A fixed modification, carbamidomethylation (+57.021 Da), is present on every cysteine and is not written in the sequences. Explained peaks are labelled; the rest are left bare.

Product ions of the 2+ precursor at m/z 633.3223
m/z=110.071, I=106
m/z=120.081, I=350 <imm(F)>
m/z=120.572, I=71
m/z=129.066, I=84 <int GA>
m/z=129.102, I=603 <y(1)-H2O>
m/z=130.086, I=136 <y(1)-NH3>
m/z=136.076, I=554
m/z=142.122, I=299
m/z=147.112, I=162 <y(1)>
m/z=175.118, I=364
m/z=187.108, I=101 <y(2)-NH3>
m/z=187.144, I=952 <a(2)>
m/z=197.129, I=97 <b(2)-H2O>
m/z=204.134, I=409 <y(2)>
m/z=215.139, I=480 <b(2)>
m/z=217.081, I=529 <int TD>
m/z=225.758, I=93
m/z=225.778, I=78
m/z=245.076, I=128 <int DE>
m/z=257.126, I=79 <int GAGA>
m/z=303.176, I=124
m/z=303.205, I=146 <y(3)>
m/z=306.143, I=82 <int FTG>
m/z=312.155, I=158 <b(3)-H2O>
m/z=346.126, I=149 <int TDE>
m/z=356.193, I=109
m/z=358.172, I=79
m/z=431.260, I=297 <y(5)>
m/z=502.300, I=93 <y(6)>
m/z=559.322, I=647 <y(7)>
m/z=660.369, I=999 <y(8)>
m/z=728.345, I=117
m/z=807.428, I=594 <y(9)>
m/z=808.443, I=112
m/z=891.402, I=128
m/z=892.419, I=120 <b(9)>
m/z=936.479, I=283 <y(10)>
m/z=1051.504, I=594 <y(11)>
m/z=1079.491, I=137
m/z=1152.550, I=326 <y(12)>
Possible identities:
* ITDEFTGAGAVGK (confidence 0.99)
Molecular formula: C55H88N14O20 | Monoisotopic mass: 1264.6299 Da | Precursor error: +0.1 ppm | Share of listed intensity explained: 78% | Bond coverage: 12 of 12

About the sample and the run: In terms of species, the sample is from Solanum lycopersicum. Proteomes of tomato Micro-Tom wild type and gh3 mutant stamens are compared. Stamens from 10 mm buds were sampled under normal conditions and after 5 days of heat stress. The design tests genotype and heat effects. The proteins underwent trypsin digestion. The instrument in this experiment was Q Exactive.